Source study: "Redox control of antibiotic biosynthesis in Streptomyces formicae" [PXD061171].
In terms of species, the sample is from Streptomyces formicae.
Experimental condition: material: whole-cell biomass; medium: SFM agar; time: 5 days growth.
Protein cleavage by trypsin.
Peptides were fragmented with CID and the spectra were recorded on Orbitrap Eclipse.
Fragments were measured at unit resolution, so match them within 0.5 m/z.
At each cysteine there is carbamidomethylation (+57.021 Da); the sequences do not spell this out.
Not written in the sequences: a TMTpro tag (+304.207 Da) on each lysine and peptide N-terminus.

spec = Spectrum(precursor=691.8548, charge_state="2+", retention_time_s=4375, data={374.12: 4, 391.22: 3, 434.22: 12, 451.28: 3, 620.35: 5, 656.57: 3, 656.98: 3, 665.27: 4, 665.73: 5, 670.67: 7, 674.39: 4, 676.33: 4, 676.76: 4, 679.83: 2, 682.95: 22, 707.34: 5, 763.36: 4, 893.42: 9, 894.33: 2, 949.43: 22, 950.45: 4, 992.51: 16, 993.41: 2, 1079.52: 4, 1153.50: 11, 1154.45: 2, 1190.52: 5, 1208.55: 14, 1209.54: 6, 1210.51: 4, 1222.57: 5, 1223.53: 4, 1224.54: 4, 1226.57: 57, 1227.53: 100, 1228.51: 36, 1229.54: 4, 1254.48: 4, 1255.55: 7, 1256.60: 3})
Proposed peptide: EWSWVSER
Confidence: 99%
Other contenders: none found
Backbone bonds with an ion: 7 of 7; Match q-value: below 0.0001; Measured neutral mass: 1381.695 Da; Order not shown by the fragments: none
Peak identities: {"y3+": 391.22, "y5+": 676.33, "y6+": 763.36, "y7+": 949.43, "b1+": 434.22, "b2+": 620.35, "b3+": 707.34, "b4+": 893.42, "b5+": 992.51, "b6+": 1079.52, "b7+": 1208.55, "y3-NH3+": 374.12, "b7-H2O+": 1190.52, "precursor-H2O++": 682.95, "b4+ iso1": 894.33, "y7+ iso1": 950.45, "b5+ iso1": 993.41, "b7+ iso1": 1209.54}